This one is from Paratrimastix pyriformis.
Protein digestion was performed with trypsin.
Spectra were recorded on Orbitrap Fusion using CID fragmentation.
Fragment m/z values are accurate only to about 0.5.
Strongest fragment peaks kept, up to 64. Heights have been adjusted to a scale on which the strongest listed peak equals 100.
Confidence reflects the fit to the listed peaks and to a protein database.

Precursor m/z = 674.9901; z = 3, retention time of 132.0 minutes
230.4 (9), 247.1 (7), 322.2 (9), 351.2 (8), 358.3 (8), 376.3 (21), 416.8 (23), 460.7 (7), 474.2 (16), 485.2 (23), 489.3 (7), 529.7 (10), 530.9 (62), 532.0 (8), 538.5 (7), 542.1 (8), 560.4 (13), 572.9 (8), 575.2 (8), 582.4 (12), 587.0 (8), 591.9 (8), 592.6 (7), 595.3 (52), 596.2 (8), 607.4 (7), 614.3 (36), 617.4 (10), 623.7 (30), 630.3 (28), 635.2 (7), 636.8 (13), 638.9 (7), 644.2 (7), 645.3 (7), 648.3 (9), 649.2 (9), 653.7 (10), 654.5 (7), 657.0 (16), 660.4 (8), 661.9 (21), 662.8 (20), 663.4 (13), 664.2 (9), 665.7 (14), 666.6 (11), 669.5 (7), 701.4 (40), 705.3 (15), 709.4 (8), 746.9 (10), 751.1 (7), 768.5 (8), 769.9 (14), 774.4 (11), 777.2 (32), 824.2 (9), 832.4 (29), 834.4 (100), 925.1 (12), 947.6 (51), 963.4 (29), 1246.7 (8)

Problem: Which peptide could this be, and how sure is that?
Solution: (tmt)-GLMVAMDLEGYEYM(ox)R
Reliability: 0.99
Could also be: none

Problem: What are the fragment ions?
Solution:
mz,ion
322.2,y2
351.2,b5++
474.2,b7++
485.2,y3
530.9,b8++
595.3,b9++
614.3,y4
623.7,b10++
630.3,b4
661.9,y10++
701.4,b5
705.3,b11++
746.9,y12++
769.9,b12++
777.2,y5
832.4,b6
834.4,y6
925.1,b14++
947.6,b7
963.4,y7
1246.7,b10

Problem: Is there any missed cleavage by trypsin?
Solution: Missed cleavages: none.

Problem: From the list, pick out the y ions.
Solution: y2, y3, y4, y5, y6, y7, y10 and y12.